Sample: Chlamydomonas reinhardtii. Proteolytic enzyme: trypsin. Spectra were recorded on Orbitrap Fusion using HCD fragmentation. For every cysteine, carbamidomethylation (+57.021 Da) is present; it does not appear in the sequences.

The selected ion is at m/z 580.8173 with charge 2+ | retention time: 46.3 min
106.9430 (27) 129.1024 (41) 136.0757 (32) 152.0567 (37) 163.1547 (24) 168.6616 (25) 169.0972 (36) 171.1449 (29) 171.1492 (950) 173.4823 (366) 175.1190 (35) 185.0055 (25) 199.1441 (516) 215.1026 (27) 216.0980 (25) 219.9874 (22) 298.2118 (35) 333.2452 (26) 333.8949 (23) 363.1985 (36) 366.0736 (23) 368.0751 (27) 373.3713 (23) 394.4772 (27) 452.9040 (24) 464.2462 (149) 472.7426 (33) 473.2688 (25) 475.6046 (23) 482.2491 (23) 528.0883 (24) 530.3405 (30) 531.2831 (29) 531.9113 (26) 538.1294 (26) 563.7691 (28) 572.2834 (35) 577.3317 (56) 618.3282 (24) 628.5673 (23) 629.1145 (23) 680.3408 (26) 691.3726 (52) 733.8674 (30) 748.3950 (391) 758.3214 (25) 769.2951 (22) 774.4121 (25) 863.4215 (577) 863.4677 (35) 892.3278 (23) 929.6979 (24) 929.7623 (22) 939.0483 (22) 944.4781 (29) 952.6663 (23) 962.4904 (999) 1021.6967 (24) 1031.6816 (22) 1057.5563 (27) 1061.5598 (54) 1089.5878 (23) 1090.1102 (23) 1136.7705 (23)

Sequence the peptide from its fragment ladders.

Precursor m/z 580.8173, charge 2+, neutral mass 1159.620 Da.

Stepping through the y ions from the C-terminus, beginning from water plus a proton (19.018):
y1 175.1190: +156.1012 = R
y3 363.1985: +188.0795 = a gap that may be G + M, or S + T (this step gives no order)
y4 464.2462: +101.0477 = T
y5 577.3317: +113.0855 = L/I
y6 691.3726: +114.0409 = N
y7 748.3950: +57.0224 = G
y8 863.4215: +115.0265 = D
y9 962.4904: +99.0689 = V
y10 1061.5598: +99.0694 = V
Last y ion to whole peptide (MH+): 99.07 = V

With a proton (1.007) as the starting point, the b ladder from the N-terminus reads:
b2 199.1441: +198.1368 = tentatively V + V
b3 298.2118: +99.0677 = V

The steps fix VVVDGNLT<188.0795>R, where a mass stands for residues that they leave open. L stands for leucine or isoleucine, which have the same mass.

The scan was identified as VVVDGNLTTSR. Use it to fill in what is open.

188.0795: TS, 188.080 by calculation
Peptide mass: 1159.620 Da (calculated).

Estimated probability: 0.99
Peak identities:
y9 962.4904
a2 171.1492
y8 863.4215
b2 199.1441
y7 748.3950
y4 464.2462
y5 577.3317
y10 1061.5598
y6 691.3726
y3 363.1985
y1 175.1190
b3 298.2118
y9-18^2+ 472.7426
y10^2+ 531.2831
y9-18 944.4781
internal VD 215.1026